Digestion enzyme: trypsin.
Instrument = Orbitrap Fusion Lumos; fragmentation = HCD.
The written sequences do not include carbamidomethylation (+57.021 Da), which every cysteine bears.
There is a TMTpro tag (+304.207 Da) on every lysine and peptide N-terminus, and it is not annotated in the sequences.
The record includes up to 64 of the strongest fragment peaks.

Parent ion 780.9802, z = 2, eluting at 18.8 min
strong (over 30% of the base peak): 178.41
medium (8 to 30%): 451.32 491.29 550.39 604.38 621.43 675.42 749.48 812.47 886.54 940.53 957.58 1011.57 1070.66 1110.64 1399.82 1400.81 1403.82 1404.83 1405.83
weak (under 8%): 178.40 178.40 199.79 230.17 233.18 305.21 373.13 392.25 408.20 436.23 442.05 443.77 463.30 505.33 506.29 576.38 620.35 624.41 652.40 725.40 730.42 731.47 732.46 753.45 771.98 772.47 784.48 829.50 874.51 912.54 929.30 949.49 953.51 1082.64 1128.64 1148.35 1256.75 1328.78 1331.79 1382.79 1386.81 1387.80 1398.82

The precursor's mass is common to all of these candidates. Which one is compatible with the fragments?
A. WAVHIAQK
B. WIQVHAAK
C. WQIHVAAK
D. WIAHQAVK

Selected: D, WIAHQAVK.

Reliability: 0.99
Marked peaks:
mz,ion
305.21,tag ion
408.20,AHQA internal
436.23,HQAV internal
443.77,y5^2
451.32,y1
463.30,a1
491.29,b1
506.29,b6^2
550.39,y2
576.38,a2
604.38,b2
621.43,y3
675.42,b3
731.47,y4-H2O
732.46,y4-NH3
749.48,y4
771.98,precursor-H2O^2
772.47,precursor-NH3^2
784.48,a4
812.47,b4
886.54,y5
912.54,a5
940.53,b5
957.58,y6
1011.57,b6
1070.66,y7
1082.64,a7
1110.64,b7